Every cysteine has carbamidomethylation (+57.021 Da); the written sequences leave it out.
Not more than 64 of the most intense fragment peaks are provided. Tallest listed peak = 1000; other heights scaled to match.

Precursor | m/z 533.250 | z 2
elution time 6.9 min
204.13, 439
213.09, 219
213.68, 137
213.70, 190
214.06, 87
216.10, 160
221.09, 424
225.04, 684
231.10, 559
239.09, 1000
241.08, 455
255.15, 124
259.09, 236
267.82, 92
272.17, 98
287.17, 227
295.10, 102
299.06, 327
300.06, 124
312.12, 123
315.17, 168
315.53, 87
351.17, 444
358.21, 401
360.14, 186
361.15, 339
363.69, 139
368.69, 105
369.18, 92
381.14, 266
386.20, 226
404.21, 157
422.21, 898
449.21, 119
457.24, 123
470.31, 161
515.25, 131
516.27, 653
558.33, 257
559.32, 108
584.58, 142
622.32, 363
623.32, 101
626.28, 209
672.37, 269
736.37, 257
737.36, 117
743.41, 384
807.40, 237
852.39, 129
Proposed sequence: EEANK(lac)AM(ox)GK (confidence 75%)
Explained peaks:
- y2, 204.13
- a2, 231.10
- b2-H2O, 241.08
- b2, 259.09
- y3-CH4SO, 287.17
- b3-H2O, 312.12
- y3, 351.17
- y4-CH4SO, 358.21
- y6++, 368.69
- int(ANK(lac)), 386.20
- y7++, 404.21
- y4, 422.21
- int(ANK(lac)A), 457.24
- y5-CH4SO, 558.33
- y5, 622.32
- b5-H2O, 626.28
- y6-CH4SO, 672.37
- y6, 736.37
- y7-CH4SO, 743.41
- y7, 807.40

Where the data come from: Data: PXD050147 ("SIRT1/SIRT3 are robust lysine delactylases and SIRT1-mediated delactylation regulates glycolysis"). Organism(s): Homo sapiens. The study asks whether the sirtuins SIRT1 and SIRT3 remove lysine lactylation (Kla) and which proteins they target. Proteins from wild-type, SIRT1 knockout and SIRT3 knockout HepG2 cells were digested, and lactylated or acetylated peptides were enriched with pan-specific antibodies and quantified. Sample details: strain: HepG2; material: cells; health: hepatoblastoma; genotype: wild type; extract: lysine lactylation peptide enrichment (pan anti-Kla). enzyme=trypsin. Acquisition details: instrument Q Exactive HF, fragmentation HCD.